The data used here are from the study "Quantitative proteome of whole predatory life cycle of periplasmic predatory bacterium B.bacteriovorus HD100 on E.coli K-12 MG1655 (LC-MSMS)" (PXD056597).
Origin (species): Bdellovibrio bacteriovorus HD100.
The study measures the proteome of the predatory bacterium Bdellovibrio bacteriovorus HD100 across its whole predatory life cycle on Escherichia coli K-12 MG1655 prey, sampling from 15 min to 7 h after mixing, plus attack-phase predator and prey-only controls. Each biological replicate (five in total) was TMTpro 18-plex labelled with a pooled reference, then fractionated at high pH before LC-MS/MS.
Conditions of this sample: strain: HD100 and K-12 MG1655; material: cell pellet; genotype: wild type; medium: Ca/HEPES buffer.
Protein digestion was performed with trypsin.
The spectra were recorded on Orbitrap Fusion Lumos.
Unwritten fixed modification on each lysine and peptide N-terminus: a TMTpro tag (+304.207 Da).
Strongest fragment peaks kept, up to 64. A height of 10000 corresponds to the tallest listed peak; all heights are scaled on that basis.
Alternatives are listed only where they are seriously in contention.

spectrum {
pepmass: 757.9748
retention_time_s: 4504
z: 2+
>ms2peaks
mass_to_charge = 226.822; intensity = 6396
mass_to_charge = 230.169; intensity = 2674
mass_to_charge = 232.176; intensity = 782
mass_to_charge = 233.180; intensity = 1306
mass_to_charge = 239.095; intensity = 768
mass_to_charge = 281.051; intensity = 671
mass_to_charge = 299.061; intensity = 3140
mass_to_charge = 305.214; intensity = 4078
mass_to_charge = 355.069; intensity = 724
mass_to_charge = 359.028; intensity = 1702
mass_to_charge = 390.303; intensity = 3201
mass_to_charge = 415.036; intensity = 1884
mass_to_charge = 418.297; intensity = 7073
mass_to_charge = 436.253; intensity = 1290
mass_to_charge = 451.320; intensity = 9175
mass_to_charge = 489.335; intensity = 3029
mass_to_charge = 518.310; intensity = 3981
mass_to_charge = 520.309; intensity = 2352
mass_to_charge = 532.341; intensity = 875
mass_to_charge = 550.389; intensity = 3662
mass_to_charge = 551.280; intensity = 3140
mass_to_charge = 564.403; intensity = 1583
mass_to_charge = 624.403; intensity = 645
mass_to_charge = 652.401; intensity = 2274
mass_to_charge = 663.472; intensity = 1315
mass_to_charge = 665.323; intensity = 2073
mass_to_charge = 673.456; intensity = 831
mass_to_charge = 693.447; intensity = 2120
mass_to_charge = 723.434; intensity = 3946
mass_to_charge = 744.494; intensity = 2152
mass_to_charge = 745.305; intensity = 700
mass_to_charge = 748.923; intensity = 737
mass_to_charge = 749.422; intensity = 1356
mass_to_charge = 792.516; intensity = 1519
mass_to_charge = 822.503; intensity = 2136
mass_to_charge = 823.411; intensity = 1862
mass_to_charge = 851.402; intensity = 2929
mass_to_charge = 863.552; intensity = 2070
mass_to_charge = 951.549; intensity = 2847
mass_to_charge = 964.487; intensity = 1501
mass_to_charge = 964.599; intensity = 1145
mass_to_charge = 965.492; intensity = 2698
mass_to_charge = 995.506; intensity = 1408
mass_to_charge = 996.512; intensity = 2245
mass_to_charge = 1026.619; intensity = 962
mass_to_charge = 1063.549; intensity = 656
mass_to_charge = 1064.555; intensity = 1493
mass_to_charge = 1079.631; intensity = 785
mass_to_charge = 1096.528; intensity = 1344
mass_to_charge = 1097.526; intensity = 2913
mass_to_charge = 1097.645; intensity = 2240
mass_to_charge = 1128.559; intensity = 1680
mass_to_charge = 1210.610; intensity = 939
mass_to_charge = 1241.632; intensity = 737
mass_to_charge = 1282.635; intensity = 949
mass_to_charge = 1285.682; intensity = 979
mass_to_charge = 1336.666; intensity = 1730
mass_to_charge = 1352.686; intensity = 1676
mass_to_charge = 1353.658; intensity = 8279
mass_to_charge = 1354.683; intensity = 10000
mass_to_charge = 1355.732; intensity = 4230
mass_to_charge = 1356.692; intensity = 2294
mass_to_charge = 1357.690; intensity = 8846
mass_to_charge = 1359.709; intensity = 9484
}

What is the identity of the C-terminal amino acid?
It is lysine (K).

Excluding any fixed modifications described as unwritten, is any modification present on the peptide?
No, none.

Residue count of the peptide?
8 amino acid residues.

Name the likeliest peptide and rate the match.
{"IAYAVELK": "99%"}

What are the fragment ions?
305.214: cleaved tag
390.303: a1
418.297: b1
451.320: y1
489.335: b2
564.403: y2
624.403: a3
652.401: b3
693.447: y3
723.434: b4
792.516: y4
822.503: b5
863.552: y5
951.549: b6
1026.619: y6
1079.631: y7-H2O
1097.645: y7
Likely also present: MDNWIVK, 2+, precursor 757.44. Ions: y2 550.389, b2 551.280, y3 663.472, b3 665.323, b4 851.402, b5 964.487, b6 1063.549